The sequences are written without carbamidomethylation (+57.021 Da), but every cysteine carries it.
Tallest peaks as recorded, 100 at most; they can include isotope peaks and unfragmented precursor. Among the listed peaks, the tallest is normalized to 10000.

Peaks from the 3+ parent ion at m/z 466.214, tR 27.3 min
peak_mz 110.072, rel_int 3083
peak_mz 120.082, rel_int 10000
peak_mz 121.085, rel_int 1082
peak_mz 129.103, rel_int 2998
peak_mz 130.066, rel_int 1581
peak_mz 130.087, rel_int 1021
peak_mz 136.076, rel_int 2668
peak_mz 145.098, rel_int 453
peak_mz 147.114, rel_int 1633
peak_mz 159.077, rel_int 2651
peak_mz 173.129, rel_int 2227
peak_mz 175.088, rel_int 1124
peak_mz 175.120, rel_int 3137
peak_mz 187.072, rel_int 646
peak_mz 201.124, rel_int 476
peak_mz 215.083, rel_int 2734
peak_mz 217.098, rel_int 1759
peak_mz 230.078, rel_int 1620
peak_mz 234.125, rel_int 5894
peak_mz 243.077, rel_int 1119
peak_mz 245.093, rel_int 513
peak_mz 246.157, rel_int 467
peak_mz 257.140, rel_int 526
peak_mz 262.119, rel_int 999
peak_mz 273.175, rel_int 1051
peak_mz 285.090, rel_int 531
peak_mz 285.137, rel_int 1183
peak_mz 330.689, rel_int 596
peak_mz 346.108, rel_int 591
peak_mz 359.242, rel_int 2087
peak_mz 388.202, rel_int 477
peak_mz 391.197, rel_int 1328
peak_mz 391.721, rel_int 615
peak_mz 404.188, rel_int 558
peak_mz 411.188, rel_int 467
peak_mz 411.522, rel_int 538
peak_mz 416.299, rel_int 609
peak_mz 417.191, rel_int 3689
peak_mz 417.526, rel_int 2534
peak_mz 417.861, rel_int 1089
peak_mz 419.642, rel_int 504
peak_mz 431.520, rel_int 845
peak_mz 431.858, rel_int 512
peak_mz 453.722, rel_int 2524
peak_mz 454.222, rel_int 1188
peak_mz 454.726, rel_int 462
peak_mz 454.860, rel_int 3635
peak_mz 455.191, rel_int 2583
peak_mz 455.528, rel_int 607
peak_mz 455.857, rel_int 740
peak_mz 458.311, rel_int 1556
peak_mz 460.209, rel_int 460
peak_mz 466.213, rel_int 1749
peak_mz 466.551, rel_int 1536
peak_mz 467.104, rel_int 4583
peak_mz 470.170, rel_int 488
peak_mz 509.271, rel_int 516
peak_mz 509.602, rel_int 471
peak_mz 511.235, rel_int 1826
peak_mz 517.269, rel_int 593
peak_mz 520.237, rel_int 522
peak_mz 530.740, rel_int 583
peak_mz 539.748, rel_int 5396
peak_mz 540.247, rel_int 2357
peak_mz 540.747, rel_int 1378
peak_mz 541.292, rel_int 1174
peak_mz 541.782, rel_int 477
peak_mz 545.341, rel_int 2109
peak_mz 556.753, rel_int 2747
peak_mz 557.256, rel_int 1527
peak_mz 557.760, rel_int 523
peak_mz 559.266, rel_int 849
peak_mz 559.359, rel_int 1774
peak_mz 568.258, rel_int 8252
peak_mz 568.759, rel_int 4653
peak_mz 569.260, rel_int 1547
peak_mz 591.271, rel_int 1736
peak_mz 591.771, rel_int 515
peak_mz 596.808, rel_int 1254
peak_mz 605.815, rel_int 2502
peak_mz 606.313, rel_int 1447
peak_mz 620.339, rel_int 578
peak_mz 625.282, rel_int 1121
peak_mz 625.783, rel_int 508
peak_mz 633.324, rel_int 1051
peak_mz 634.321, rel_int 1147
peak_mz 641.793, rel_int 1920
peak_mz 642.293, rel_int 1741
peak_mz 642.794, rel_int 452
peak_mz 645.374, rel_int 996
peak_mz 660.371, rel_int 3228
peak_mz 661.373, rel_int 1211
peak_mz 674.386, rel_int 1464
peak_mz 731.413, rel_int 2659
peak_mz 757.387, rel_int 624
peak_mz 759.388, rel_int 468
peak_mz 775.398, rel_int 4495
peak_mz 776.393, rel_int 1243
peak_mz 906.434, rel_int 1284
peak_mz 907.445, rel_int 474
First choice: NFGGDMDDERLK
Certainty: 0.90
Alternative assignments: n/a
Modifications: none
Molecular formula: C57H89N17O22S
Matched intensity: 48%
Cleavages seen: 10 of 11
Protein's organism: Homo sapiens
Peak labels:
  120.082 Imm-F
  121.085 Imm-F 13C
  129.103 y1-H2O
  130.087 y1-NH3
  147.114 y1
  230.078 int GGD
  234.125 a2
  245.093 b2-NH3
  262.119 b2
  273.175 y4(2+)
  330.689 y5(2+)
  388.202 y6(2+)
  416.299 y3
  453.722 y7(2+)
  454.222 y7(2+) 13C
  454.726 y7(2+) 13C2
  460.209 parent-H2O(3+)
  466.213 parent(3+)
  466.551 parent(3+) 13C
  511.235 y8(2+)
  530.740 y9-H2O(2+)
  539.748 y9(2+)
  540.247 y9(2+) 13C
  540.747 y9(2+) 13C2
  545.341 y4
  568.258 y10(2+)
  568.759 y10(2+) 13C
  569.260 y10(2+) 13C2
  641.793 y11(2+)
  642.293 y11(2+) 13C
  642.794 y11(2+) 13C2
  660.371 y5
  661.373 y5 13C
  757.387 y6-H2O
  775.398 y6
  906.434 y7
  907.445 y7 13C

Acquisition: Biological source: Homo sapiens. The digesting enzyme was trypsin. Fragmentation type: HCD.